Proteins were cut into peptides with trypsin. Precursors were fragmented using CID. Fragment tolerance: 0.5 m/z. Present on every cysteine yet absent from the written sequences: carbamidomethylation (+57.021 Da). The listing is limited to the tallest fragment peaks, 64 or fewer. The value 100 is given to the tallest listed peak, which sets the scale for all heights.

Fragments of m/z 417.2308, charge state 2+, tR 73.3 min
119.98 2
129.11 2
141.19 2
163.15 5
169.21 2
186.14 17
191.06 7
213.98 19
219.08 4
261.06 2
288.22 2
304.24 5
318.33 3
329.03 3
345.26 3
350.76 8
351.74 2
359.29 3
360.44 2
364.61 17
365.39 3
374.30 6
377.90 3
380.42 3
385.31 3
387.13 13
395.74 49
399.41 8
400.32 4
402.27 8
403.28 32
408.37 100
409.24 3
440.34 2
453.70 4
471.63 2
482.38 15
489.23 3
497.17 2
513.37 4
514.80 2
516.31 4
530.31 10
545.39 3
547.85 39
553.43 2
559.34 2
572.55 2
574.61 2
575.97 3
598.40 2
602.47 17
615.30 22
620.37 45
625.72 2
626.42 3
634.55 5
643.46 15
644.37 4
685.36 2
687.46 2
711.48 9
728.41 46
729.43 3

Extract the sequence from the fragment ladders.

With m/z 417.2308 and charge 2+, the precursor has a neutral mass of 832.447 Da.

y ions in order from the C-terminus, measured from water plus a proton (19.018):
y2 219.08: +200.06 = a gap that may be A + E, or L/I + S, or T + V (this step gives no order)
y3 318.33: +99.25 = V
y ion 489.23: +170.90 = a gap that may be G + N (this step gives no order)
y ion 620.37: +131.14 = M
Subtract the last y ion from the whole peptide (MH+): 213.08 = a gap that may be G + R, or N + V (this step gives no order)

b series (read from the N-terminus; start 1.007, a proton):
b2 213.98: +212.97 = a gap that may be G + R, or N + V (this step gives no order)
b3 345.26: +131.28 = M
b ion 516.31: +171.05 = a gap that may be G + N (this step gives no order)
b ion 615.30: +98.99 = V
b ion 728.41: +113.11 = L/I
End of the b ladder to MH+ - H2O: 87.03 = S

That gives <gap 212.97>M<gap 171.05>VLS; these steps do not settle the rest. Read L as L or I.

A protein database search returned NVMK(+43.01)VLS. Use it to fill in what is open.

NV weighs 213.111, for the gap of 212.97.
K(+43.01) weighs 171.101, for the gap of 171.05.
Peptide mass: 832.448 Da (calculated).

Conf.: 0.90
Marked peaks:
- 186.14: a(2)
- 213.98: b(2)
- 219.08: y(2)
- 318.33: y(3)
- 345.26: b(3)
- 364.61: b(6)^2
- 408.37: p-H2O^2
- 489.23: y(4)
- 516.31: b(4)
- 602.47: y(5)-H2O
- 615.30: b(5)
- 620.37: y(5)
- 711.48: b(6)-NH3
- 728.41: b(6)
- 729.43: b(6)+i